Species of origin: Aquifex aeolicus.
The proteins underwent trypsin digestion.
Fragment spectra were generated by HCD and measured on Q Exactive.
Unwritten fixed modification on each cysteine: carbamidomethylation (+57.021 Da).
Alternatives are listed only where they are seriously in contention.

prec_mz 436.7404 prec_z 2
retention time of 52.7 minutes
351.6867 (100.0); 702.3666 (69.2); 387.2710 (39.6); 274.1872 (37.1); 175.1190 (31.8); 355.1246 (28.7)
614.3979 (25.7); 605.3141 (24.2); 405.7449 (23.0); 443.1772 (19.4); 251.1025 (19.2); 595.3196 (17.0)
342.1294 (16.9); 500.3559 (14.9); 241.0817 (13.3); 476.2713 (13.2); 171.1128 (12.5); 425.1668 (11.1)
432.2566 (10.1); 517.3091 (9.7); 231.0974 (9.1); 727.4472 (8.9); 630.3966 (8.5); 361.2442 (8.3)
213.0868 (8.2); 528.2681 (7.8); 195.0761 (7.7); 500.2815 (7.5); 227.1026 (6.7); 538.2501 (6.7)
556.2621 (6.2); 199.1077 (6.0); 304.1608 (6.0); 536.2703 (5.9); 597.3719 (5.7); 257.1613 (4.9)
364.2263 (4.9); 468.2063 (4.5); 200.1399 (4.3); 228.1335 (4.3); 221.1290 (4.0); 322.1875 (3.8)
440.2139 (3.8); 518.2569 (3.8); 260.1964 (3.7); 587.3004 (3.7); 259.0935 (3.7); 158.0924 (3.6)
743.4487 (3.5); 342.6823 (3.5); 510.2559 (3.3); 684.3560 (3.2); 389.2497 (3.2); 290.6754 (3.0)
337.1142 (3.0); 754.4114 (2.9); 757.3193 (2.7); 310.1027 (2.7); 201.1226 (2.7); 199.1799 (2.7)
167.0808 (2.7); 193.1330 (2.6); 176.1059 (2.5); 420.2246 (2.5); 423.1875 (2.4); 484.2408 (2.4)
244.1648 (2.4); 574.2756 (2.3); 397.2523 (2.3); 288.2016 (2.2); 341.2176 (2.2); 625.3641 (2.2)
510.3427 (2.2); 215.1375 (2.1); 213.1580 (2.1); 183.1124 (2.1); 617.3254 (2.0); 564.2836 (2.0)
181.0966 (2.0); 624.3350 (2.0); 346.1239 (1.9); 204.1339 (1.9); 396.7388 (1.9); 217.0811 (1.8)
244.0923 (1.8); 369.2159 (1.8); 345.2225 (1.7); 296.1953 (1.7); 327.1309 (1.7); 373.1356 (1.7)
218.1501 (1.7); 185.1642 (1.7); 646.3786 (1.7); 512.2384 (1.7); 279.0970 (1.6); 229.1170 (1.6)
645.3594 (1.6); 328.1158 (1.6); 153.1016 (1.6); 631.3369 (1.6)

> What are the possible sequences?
{"GLPEDTIK": "99%"}

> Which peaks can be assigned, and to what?
260.1964 = y2 +IK, 361.2442 = y3 +T, 476.2713 = y4 +D, 605.3141 = y5 +E, 702.3666 = y6 +P, 351.6867 = y6²⁺, 171.1128 = b2 +GL, 512.2384 = b5 +PED, 587.3004 = y5-H2O, 684.3560 = y6-H2O, 342.6823 = y6-H2O²⁺, 153.1016 = b2-H2O, 484.2408 = a5, 328.1158 = int EDT-H2O, 342.1294 = int PED, 346.1239 = int EDT, 443.1772 = int PEDT, 556.2621 = int PEDTI
Probably mixed in: EENLIVR (2+), giving 175.1190 = y1, 259.0935 = b2, 274.1872 = y2, 373.1356 = b3, 387.2710 = y3, 500.3559 = y4, 614.3979 = y5